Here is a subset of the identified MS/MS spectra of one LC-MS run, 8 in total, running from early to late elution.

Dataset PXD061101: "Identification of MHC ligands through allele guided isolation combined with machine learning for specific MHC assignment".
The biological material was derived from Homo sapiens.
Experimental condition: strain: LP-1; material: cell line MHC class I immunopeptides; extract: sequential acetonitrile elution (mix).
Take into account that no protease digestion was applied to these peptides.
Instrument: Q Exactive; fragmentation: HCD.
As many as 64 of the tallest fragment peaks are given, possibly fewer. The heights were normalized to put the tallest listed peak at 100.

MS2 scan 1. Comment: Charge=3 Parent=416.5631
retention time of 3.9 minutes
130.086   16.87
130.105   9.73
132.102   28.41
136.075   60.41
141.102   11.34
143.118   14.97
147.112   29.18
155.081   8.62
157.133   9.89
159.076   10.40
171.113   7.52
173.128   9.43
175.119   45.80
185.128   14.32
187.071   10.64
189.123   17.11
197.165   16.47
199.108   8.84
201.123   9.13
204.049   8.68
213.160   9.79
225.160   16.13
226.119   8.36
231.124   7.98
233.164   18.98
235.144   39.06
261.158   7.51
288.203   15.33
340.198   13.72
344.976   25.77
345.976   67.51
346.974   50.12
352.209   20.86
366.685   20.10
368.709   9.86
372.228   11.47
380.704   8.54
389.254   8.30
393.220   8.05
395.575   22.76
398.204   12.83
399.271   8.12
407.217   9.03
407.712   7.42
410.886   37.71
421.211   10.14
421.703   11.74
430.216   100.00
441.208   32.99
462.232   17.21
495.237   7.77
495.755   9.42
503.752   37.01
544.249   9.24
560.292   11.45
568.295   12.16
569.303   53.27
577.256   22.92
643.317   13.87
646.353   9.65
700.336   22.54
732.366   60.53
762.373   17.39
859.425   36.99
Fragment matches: {"130.09": "y1-NH3", "147.11": "y1", "225.16": "b2-NH3", "235.14": "b4-NH3²⁺", "261.16": "y2", "372.23": "b3-NH3", "389.25": "b3", "398.20": "internal PGKD", "410.89": "precursor-NH3³⁺", "421.21": "y8-H2O²⁺", "421.70": "y8-NH3²⁺", "430.22": "y8²⁺", "462.23": "y4", "495.24": "y9-NH3²⁺", "503.75": "y9²⁺", "560.29": "y10²⁺", "577.26": "y5", "762.37": "y7", "859.43": "y8"}
Ranked matches: {"KLFPGKDNSNK": 0.99}
Chemical formula: C55H90N16O17

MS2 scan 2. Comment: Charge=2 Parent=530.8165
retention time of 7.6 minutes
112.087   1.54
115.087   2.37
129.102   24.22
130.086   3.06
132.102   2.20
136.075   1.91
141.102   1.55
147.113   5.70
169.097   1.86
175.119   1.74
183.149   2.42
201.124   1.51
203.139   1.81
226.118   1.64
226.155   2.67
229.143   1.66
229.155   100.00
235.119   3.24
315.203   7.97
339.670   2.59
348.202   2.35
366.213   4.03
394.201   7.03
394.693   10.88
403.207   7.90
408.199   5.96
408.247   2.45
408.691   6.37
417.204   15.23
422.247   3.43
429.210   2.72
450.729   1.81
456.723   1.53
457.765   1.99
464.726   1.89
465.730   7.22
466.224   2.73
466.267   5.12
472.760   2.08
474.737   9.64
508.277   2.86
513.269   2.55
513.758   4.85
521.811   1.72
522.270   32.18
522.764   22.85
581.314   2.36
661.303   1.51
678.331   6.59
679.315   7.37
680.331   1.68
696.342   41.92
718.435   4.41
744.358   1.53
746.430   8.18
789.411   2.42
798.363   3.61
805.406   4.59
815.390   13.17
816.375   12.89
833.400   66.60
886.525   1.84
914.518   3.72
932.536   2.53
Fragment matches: {"112.09": "imm R-NH3", "129.10": "y1-H2O", "130.09": "y1-NH3", "147.11": "y1", "201.12": "y2-NH3", "315.20": "y3", "422.25": "b7²⁺", "457.77": "b8²⁺", "521.81": "precursor-H2O²⁺", "718.44": "a6", "746.43": "b6", "886.53": "a8", "914.52": "b8", "932.54": "y8"}
Ranked matches: {"KFRSNLPAK": 0.85}
Chemical formula: C48H81N15O12

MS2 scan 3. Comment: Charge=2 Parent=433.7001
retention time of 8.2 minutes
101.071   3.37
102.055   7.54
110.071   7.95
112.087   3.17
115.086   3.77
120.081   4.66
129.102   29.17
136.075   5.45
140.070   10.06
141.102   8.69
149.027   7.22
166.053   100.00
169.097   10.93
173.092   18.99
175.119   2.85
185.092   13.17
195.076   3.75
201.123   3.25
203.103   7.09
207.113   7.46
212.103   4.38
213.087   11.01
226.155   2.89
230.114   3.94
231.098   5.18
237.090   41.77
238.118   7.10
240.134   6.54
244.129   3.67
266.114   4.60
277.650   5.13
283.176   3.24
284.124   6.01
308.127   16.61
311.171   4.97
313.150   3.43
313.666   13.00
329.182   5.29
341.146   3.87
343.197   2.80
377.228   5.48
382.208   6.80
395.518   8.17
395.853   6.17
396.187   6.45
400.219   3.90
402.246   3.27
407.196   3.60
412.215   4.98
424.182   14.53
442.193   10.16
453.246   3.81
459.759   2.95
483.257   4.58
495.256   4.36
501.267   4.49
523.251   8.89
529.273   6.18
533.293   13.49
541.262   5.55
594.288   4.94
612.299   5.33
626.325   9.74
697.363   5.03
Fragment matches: {"102.06": "a1", "166.05": "y1", "173.09": "y2-CH4SO", "203.10": "a2", "212.10": "internal TAG-H2O", "213.09": "b2-H2O", "230.11": "internal TAG", "231.10": "b2", "237.09": "y2", "244.13": "y3-CH4SO", "284.12": "b3-H2O", "308.13": "y3", "329.18": "internal AGTV", "341.15": "b4-H2O", "343.20": "y4-CH4SO", "407.20": "y4", "442.19": "b5-H2O", "501.27": "y6-CH4SO", "541.26": "b6-H2O", "612.30": "b7-H2O"}
Ranked matches: {"ETAGTVAAM[Oxidation]": 0.99}
Chemical formula: C34H59N9O15S

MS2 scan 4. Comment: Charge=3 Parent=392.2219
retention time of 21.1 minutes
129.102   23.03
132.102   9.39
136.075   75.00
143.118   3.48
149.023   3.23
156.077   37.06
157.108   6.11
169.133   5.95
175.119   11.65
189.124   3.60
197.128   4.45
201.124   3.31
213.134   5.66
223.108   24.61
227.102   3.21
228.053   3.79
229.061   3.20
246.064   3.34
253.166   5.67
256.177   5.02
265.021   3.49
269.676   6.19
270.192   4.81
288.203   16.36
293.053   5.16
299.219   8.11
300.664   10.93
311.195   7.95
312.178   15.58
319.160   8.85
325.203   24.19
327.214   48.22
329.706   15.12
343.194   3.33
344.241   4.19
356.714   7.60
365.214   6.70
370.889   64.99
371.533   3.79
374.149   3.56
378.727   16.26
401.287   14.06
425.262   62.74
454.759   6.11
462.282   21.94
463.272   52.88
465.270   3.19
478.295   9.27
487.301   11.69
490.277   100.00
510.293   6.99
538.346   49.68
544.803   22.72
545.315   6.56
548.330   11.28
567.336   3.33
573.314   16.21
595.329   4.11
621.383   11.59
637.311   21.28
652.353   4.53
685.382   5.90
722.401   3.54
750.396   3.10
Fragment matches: {"136.08": "imm Y", "156.08": "y1", "213.13": "y3²⁺", "256.18": "b2", "269.68": "y4²⁺", "270.19": "internal LR", "299.22": "a3", "311.20": "y5-CH4SO²⁺", "312.18": "y2", "319.16": "b5²⁺", "327.21": "b3", "343.19": "y5²⁺", "370.89": "precursor-CH4SO³⁺", "425.26": "y3", "462.28": "a4", "490.28": "b4", "510.29": "b8²⁺", "538.35": "y4", "573.31": "b5-CH4SO", "621.38": "y5-CH4SO", "637.31": "b5", "685.38": "y5", "722.40": "a6", "750.40": "b6"}
Ranked matches: {"RVAYM[Oxidation]ILRH": 0.99}
Chemical formula: C52H87N17O12S

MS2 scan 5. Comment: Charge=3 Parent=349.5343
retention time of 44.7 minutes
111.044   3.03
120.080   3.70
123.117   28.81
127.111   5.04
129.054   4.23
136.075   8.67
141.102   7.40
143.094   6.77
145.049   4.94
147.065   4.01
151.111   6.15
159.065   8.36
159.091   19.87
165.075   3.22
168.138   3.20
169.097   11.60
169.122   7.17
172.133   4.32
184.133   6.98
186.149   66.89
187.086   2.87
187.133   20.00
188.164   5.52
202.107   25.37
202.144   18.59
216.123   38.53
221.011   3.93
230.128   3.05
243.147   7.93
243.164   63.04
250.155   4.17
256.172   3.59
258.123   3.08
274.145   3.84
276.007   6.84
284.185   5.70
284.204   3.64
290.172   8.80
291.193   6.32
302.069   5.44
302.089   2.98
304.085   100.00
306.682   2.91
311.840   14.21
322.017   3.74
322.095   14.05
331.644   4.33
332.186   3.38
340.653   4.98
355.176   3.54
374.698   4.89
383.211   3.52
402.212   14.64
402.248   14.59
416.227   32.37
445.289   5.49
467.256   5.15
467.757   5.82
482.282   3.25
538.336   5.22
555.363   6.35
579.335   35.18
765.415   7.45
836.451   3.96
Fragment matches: {"159.09": "imm W", "290.17": "y5²⁺", "311.84": "y8³⁺", "374.70": "y6-NH3²⁺", "383.21": "y6²⁺", "467.26": "y8²⁺", "467.76": "y8²⁺ iso1", "482.28": "y4", "579.34": "y5", "765.42": "y6", "836.45": "y7"}
Ranked matches: {"LPAWPHRGL": 0.90}
Chemical formula: C50H75N15O10

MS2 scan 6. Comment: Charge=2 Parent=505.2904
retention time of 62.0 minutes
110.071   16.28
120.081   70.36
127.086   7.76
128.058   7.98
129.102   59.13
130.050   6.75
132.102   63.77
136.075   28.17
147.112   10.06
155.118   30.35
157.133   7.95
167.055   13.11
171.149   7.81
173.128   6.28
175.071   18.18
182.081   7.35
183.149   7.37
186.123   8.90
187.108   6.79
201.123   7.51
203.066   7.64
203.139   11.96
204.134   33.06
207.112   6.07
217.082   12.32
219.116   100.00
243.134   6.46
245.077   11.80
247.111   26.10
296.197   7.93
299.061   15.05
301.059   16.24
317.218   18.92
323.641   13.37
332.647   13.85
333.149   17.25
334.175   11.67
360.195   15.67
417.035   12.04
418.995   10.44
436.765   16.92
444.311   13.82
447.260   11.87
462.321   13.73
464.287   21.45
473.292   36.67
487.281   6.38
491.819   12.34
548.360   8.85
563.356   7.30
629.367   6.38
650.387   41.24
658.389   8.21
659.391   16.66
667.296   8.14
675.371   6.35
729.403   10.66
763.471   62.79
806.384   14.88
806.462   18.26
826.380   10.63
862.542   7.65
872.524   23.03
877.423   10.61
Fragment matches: {"120.08": "imm F", "129.10": "y1-H2O", "147.11": "y1", "186.12": "y2-H2O", "187.11": "y2-NH3", "204.13": "y2", "219.12": "a2", "247.11": "b2", "296.20": "b3-CH4SO", "317.22": "y3", "334.18": "internal SVF", "360.20": "b3", "447.26": "y4-NH3", "464.29": "y4", "473.29": "precursor-CH4SO²⁺", "563.36": "y5", "629.37": "b6-CH4SO", "650.39": "y6", "763.47": "y7", "862.54": "y8"}
Ranked matches: {"M[Oxidation]VLSVFIGK": 0.99}
Chemical formula: C47H80N10O12S

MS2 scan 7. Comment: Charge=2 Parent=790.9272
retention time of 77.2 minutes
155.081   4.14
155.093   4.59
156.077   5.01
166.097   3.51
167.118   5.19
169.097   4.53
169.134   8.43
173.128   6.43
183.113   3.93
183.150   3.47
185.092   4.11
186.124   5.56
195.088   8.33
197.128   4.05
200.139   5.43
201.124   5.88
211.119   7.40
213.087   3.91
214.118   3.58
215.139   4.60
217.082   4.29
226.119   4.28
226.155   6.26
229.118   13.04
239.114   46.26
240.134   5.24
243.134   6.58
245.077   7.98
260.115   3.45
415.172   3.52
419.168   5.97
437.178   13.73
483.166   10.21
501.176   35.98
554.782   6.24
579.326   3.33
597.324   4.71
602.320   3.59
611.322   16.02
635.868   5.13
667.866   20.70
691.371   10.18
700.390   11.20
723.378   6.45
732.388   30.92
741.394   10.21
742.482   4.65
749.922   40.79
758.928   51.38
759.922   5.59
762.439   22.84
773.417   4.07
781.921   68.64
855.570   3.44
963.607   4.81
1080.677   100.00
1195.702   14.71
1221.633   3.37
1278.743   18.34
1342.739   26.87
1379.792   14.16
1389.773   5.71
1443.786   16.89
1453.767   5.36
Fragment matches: {"185.09": "internal DP-CO", "211.12": "a2", "213.09": "internal DP", "215.14": "internal LE-CO", "226.12": "internal PQ", "229.12": "y2-H2O", "239.11": "b2", "243.13": "internal LE", "437.18": "b4-CH4SO", "483.17": "b4-H2O", "501.18": "b4", "554.78": "b9²⁺", "602.32": "b10-H2O²⁺", "611.32": "b10²⁺", "667.87": "b11²⁺", "723.38": "b12-H2O²⁺", "732.39": "b12²⁺", "742.48": "y6", "758.93": "precursor-CH4SO²⁺", "781.92": "precursor-H2O²⁺", "855.57": "y7", "1080.68": "y9", "1195.70": "y10", "1221.63": "b10", "1278.74": "y11-CH4SO", "1342.74": "y11", "1379.79": "y12-CH4SO", "1443.79": "y12"}
Ranked matches: {"HTM[Oxidation]DPQLRLLLEV": 0.99}
Chemical formula: C69H117N19O21S

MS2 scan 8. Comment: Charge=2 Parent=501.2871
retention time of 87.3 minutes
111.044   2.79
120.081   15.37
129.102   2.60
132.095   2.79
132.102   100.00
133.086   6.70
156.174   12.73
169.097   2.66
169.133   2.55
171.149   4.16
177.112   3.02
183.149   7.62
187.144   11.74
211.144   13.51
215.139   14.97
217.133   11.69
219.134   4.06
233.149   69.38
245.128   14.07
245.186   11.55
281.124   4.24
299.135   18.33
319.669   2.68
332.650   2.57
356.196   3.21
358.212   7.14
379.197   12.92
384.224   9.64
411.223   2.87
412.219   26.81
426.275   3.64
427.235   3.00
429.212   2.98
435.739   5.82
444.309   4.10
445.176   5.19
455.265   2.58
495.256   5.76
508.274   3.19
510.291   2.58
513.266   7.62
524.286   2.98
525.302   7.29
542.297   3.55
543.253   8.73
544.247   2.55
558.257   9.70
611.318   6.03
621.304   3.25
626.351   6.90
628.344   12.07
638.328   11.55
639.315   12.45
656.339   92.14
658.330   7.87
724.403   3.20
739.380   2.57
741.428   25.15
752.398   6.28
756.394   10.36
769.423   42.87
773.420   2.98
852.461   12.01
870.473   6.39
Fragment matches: {"120.08": "imm F", "132.10": "y1", "183.15": "a2", "211.14": "b2", "215.14": "y2-H2O", "217.13": "internal PF-CO", "233.15": "y2", "245.13": "internal PF", "281.12": "internal PSN-H2O", "299.14": "internal PSN", "358.21": "b3", "412.22": "internal PSNI", "429.21": "internal PFPS", "455.27": "b4", "513.27": "internal PSNIT", "524.29": "b5-H2O", "542.30": "b5", "543.25": "internal PFPSN", "626.35": "y6-H2O", "628.34": "a6", "638.33": "b6-H2O", "639.32": "b6-NH3", "656.34": "b6", "741.43": "a7", "752.40": "b7-NH3", "769.42": "b7", "773.42": "y7-H2O", "852.46": "b8-H2O", "870.47": "b8"}
Ranked matches: {"LPFPSNITL": 0.98}
Chemical formula: C48H76N10O13